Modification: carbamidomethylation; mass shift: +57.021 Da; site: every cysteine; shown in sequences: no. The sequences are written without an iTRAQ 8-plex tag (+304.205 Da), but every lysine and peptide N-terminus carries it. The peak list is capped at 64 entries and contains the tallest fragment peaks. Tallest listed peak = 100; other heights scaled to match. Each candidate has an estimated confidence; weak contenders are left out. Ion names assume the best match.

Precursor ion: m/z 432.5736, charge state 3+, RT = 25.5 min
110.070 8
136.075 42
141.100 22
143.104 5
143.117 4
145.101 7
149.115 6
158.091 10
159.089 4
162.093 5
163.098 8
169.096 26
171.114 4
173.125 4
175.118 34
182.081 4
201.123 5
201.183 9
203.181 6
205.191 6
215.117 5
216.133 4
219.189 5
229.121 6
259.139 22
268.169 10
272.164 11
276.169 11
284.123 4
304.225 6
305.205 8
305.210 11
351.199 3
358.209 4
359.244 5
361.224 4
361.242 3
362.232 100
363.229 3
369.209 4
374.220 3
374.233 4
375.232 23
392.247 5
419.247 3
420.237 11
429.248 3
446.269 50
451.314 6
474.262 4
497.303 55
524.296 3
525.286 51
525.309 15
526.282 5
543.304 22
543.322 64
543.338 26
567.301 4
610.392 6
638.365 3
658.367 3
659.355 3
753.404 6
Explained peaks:
136.075: imm(Y)
141.100: PA-CO internal
158.091: y1-NH3
169.096: PA internal
175.118: y1
201.123: VT internal
259.139: y2-NH3
272.164: y5²⁺
284.123: DPA internal
305.210: tag ion
358.209: y3-NH3
362.232: b1
369.209: PAVT internal
375.232: y3
446.269: y4
497.303: a2
525.309: y5-H2O
543.322: y5
753.404: b4
Rank 1: GYLDPAVTR - confident
Modifications: only the fixed ones | Error: -15.3 ppm | Matched intensity: 61% | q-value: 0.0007 | Source protein: Formin like 2 (FMNL2, A0ABI7XUX3)

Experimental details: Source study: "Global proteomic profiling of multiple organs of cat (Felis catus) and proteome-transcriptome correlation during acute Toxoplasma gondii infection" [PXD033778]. The sample was obtained from Felis catus. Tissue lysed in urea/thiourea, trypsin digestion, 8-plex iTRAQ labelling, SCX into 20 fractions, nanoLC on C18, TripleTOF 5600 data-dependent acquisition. Conditions of this sample: time: 7 days post-infection. Peptides were produced with trypsin as the protease. Source instrument: TripleTOF 5600.